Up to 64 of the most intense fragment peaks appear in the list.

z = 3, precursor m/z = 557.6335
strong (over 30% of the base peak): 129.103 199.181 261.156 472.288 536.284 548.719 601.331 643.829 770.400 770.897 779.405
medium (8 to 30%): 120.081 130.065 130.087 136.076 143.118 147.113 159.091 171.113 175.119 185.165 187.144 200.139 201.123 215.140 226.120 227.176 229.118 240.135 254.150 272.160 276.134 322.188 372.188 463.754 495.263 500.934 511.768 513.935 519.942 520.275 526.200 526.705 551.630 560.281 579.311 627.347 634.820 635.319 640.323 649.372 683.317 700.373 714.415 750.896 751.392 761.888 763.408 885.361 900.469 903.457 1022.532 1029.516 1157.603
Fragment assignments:
147.113	y1 +K
261.156	y2 +N
536.284	y4 +FQ
649.372	y5 +I
763.408	y6 +N
900.469	y7 +H
1029.516	y8 +E
1157.603	y9 +K
579.311	y9^2
643.829	y10^2 +E
700.373	y11^2 +L
750.896	y12^2 +T
500.934	y12^3
779.405	y13^2 +G
519.942	y13^3
171.113	b2 +IG
272.160	b3 +T
1022.532	b9
511.768	b9^2
129.103	y1-H2O
130.087	y1-NH3
372.188	y3-NH3
634.820	y10-H2O^2
635.319	y10-NH3^2
770.400	y13-H2O^2
770.897	y13-NH3^2
254.150	b3-H2O
143.118	a2
551.630	parent-H2O^3
187.144	internal-TL-CO
215.140	internal-TL
276.134	internal-FQ
120.081	immonium F
520.275	y13^3 isotope
751.392	y12^2 isotope
Putative IDs: {"IGTLEKEHNIFQNK": "confident"}
Chemical formula: C74H119N21O23; Monoisotopic mass: 1669.8788 Da; Share of listed intensity explained: 61%; Bonds covered: 12 of 13; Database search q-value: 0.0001; From protein: Kinectin (Ktn1, Q61595); Location: 383-396; Residues whose order the peaks leave open: F11-Q12

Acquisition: Sample: Mus musculus. The sample: strain: B16F10; material: cells; genotype: stable expression of TurboID-MFN2; extract: streptavidin pull-down of biotinylated proteins. The digest was prepared with trypsin. Fragmentation: HCD; instrument: Q Exactive.